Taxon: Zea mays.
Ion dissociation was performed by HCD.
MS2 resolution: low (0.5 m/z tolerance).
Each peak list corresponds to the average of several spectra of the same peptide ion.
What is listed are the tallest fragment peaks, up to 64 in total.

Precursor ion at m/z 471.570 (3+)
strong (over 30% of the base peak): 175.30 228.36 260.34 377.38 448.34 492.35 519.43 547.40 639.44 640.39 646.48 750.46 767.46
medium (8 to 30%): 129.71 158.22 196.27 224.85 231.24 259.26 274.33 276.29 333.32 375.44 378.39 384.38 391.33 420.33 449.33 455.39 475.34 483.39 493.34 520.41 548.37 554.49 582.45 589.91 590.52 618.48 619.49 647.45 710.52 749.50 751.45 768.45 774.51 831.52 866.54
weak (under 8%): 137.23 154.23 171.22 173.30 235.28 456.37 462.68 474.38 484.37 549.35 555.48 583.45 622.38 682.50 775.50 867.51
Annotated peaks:
* 639.44 = y_5
* 547.40 = b_5
* 377.38 = y_3
* 448.34 = b_4
* 492.35 = y_4
* 767.46 = y_6
* 646.48 = b_6
* 640.39 = y_5 M+1
* 175.30 = y_1
* 548.37 = b_5 M+1
* 375.44 = y_6-H2O++
* 483.39 = y_8++
* 768.45 = y_6 M+1
* 196.27 = b_3++
* 774.51 = b_7
* 866.54 = y_7
* 391.33 = b_3
* 647.45 = b_6 M+1
* 449.33 = b_4 M+1
* 259.26 = y_2-NH3
* 384.38 = y_6++
* 274.33 = b_5++
* 493.34 = y_4 M+1
* 378.39 = y_3 M+1
* 276.29 = y_2
* 420.33 = a_4
* 749.50 = y_6-H2O
* 224.85 = b_4++
* 475.34 = y_4-NH3
* 158.22 = y_1-NH3
* 867.51 = y_7 M+1
* 775.50 = b_7 M+1
* 622.38 = y_5-NH3
Proposed peptides:
* RSM(+15.99)GVVQFDTTR - very strong
Monoisotopic mass: 1411.6878 Da
Intensity explained: 63%
Backbone bonds with an ion: 9 of 11
Residues whose order the peaks leave open: R1-M3